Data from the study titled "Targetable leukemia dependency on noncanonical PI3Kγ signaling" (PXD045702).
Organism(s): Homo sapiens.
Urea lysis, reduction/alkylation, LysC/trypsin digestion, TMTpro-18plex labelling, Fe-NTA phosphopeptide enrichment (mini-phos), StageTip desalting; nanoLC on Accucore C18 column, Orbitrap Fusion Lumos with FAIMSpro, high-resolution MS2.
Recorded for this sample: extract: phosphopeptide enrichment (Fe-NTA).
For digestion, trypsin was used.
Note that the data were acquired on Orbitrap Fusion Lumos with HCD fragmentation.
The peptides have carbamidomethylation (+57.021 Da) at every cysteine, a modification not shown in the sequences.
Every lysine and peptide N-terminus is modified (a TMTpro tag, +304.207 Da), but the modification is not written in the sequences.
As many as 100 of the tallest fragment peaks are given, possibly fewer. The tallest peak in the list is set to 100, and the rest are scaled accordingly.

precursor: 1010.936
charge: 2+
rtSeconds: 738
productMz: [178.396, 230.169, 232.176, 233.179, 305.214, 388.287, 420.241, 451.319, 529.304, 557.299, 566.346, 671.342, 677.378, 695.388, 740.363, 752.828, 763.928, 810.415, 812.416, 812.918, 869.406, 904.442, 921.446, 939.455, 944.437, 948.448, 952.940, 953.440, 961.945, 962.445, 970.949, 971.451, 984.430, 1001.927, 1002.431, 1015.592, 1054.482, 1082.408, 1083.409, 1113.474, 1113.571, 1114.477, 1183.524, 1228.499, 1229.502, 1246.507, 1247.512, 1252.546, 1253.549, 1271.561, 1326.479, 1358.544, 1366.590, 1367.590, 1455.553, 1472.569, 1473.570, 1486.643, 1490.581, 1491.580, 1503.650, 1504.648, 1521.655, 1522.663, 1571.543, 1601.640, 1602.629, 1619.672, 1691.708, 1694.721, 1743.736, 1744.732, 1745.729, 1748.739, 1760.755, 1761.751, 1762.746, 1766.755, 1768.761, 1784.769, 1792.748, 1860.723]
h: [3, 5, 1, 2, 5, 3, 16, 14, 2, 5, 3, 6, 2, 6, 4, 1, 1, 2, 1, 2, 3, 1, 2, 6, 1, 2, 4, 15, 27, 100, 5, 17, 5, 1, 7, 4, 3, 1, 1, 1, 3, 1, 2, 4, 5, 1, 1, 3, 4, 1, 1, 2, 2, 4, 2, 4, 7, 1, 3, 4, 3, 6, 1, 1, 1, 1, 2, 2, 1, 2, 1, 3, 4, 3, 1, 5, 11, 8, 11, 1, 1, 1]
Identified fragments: 451.32: y1, 566.35: y2, 695.39: y3, 810.42: y4, 939.46: y5, 1054.48: y6, 1183.52: y7, 420.24: b1, 557.30: b2, 671.34: b3, 1082.41: b6, 1326.48: b8, 677.38: y3-H2O, 921.45: y5-H2O, 1252.55: y8-H3PO4, 1366.59: y9-H3PO4, 1503.65: y10-H3PO4, 740.36: b4-H3PO4, 869.41: b5-H3PO4, 984.43: b6-H3PO4, 1113.47: b7-H3PO4, 1228.50: b8-H3PO4, 1472.57: b10-H3PO4, 529.30: a2, 961.95: precursor-H3PO4^2, 1001.93: precursor-H2O^2, 305.21: cleaved tag, 1083.41: b6 isotope, 1114.48: b7-H3PO4 isotope, 1229.50: b8-H3PO4 isotope, 1253.55: y8-H3PO4 isotope, 1367.59: y9-H3PO4 isotope, 1473.57: b10-H3PO4 isotope
Candidate peptides:
#1 DHNS(ph)EDEDEDK - very high
Matched intensity: 38%
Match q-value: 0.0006
Protein match: Pre-mRNA-splicing factor SLU7 (SLU7, O95391)
Residues: 232-242
Species: Homo sapiens
Order taken from the database: none